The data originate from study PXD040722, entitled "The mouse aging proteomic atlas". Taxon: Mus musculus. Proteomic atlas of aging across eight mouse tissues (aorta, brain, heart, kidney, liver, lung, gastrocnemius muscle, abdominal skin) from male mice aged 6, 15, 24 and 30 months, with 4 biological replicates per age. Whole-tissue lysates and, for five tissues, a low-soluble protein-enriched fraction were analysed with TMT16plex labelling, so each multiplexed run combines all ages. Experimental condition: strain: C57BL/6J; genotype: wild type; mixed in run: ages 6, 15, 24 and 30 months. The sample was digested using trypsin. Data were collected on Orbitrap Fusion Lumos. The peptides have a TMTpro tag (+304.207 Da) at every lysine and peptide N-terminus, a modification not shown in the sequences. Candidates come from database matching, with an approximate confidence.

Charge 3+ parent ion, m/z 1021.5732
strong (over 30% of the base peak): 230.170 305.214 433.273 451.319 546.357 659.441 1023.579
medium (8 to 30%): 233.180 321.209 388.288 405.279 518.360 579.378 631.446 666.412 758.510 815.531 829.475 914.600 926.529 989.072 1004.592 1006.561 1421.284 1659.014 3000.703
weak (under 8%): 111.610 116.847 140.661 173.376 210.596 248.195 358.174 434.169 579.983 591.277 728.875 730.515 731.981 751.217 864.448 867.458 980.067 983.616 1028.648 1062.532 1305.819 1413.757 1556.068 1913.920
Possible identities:
#1 QLIVGVNKM[Oxidation]DSTEPPYSQK	almost certain, 99%
Modified residues: oxidation on M9
Molecular formula: C117[13C]21H227N27[15N]6O41S
Calculated monoisotopic mass: 3061.6940 Da
Mass error: +1.2 ppm
Share of listed intensity explained: 67%
Bond coverage: 13 of 18
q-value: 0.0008
From protein: Elongation factor 1-alpha 1 (Eef1a1, P10126)
Protein positions: 147-165
Organism: Mus musculus
Order taken from the database: K8-E13
Peak annotations:
whole tag: 305.214
int. PPY: 358.174
a1: 405.279
b1: 433.273
y1: 451.319
a2: 518.360
b2: 546.357
y2: 579.378
a3: 631.446
b3: 659.441
y3: 666.412
a4: 730.515
b4: 758.510
b5: 815.531
y4: 829.475
b6: 914.600
y5: 926.529
y6-NH3: 1006.561
y6: 1023.579
b7: 1028.648
b10-CH4SO: 1659.014